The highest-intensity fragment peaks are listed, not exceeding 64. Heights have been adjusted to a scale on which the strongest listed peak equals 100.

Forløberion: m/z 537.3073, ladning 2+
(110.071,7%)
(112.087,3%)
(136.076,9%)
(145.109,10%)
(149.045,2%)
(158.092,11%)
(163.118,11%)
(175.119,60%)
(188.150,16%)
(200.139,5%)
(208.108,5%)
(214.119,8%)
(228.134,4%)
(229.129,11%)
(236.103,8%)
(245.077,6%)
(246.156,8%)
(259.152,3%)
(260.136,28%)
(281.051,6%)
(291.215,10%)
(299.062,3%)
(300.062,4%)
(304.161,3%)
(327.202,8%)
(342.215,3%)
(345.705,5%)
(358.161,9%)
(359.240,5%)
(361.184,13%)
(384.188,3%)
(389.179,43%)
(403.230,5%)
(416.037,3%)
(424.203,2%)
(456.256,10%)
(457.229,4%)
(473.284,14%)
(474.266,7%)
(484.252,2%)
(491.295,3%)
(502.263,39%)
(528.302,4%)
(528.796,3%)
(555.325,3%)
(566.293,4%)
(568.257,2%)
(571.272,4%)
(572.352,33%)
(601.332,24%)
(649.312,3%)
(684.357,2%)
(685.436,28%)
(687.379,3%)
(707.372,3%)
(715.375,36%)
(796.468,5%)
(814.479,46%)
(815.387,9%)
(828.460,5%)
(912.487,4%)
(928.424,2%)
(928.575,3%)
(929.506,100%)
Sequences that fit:
1. [iTRAQ4plex]-DEIVNIAR (prob. 0.99)
Modifications: an iTRAQ 4-plex tag on the N-terminus; Molecular formula: C43[13C]3H80N13[15N]O15; Calculated monoisotopic mass: 1072.5999 Da; Share of listed intensity explained: 65%; Bond coverage: 7 of 7; Protein match: Large ribosomal subunit protein uL11 (Rpl12, P35979); Protein positions: 107-114; Protein's organism: Mus musculus; Stretches of unproven order: none
Peak identities: 112.087 -> imm(R-NH3), 145.109 -> cleaved tag, 158.092 -> y1-NH3+, 175.119 -> y1+, 200.139 -> int(NI-CO), 214.119 -> int(VN), 228.134 -> int(NI), 229.129 -> y2-NH3+, 246.156 -> y2+, 260.136 -> b1+, 327.202 -> int(IVN), 342.215 -> y3-NH3+, 359.240 -> y3+, 361.184 -> a2+, 389.179 -> b2+, 456.256 -> y4-NH3+, 473.284 -> y4+, 474.266 -> a3+, 484.252 -> b3-H2O+, 502.263 -> b3+, 528.302 -> precursor-H2O++, 528.796 -> precursor-NH3++, 555.325 -> y5-NH3+, 572.352 -> y5+, 601.332 -> b4+, 685.436 -> y6+, 687.379 -> a5+, 715.375 -> b5+, 796.468 -> y7-H2O+, 814.479 -> y7+, 828.460 -> b6+

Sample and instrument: Sample species: Mus musculus. Conditions of this sample: material: sperm; itraq mix: Cmtm4 knockout and wild type. Proteins were cut into peptides with trypsin. Measured on Q Exactive.